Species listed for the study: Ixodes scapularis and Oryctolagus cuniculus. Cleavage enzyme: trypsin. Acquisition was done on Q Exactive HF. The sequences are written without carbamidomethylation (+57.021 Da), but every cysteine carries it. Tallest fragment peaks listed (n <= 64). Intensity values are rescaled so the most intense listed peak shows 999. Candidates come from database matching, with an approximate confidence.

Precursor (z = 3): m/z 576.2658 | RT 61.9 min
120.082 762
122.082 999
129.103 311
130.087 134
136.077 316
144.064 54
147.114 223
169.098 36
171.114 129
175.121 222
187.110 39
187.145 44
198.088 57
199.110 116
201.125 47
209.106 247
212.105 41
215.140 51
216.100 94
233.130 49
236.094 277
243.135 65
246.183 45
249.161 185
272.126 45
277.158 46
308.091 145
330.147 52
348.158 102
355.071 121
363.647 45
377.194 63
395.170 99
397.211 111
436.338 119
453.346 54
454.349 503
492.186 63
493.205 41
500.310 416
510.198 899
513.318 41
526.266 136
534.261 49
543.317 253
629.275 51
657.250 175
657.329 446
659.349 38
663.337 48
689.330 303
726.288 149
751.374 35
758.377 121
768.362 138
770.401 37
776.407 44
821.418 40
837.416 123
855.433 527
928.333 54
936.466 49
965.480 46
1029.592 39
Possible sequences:
* HAADDFSQPTPYSYK (near certain)
Modifications: none; Molecular formula: C78H107N19O26; Precursor mass error: +7.0 ppm; Source protein: Cuticle protein, putative (IscW_ISCW017293, B7PA51); Protein's organism: Ixodes scapularis; Measured neutral mass: 1725.776 Da; Peptide ends: one end was not made by the enzyme; Order taken from the database: H1-A2, A3-D4, F6-Q8, P11-Y12, S13-Y14
Fragment annotation:
120.082 762 (imm F)
122.082 999 (n/a)
129.103 311 (y1-H2O)
130.087 134 (y1-NH3)
136.077 316 (imm Y)
144.064 54 (n/a)
147.114 223 (y1)
169.098 36 (n/a)
171.114 129 (n/a)
175.121 222 (n/a)
187.110 39 (n/a)
187.145 44 (n/a)
198.088 57 (b4++)
199.110 116 (y3++)
201.125 47 (n/a)
209.106 247 (b2)
212.105 41 (n/a)
215.140 51 (n/a)
216.100 94 (internal-SQ)
233.130 49 (n/a)
236.094 277 (n/a)
243.135 65 (n/a)
246.183 45 (n/a)
249.161 185 (n/a)
272.126 45 (y4-NH3++)
277.158 46 (n/a)
308.091 145 (n/a)
330.147 52 (internal-PYS-H2O)
348.158 102 (internal-PYS)
355.071 121 (n/a)
363.647 45 (b7-H2O++)
377.194 63 (n/a)
395.170 99 (b4)
397.211 111 (y3)
436.338 119 (n/a)
453.346 54 (n/a)
454.349 503 (n/a)
492.186 63 (b5-H2O)
493.205 41 (n/a)
500.310 416 (n/a)
510.198 899 (b5)
513.318 41 (n/a)
526.266 136 (n/a)
534.261 49 (n/a)
543.317 253 (n/a)
629.275 51 (n/a)
657.250 175 (n/a)
657.329 446 (y5)
659.349 38 (n/a)
663.337 48 (n/a)
689.330 303 (n/a)
726.288 149 (b7-H2O)
751.374 35 (n/a)
758.377 121 (y6)
768.362 138 (n/a)
770.401 37 (n/a)
776.407 44 (n/a)
821.418 40 (n/a)
837.416 123 (y7-H2O)
855.433 527 (y7)
928.333 54 (n/a)
936.466 49 (n/a)
965.480 46 (y8-H2O)
1029.592 39 (n/a)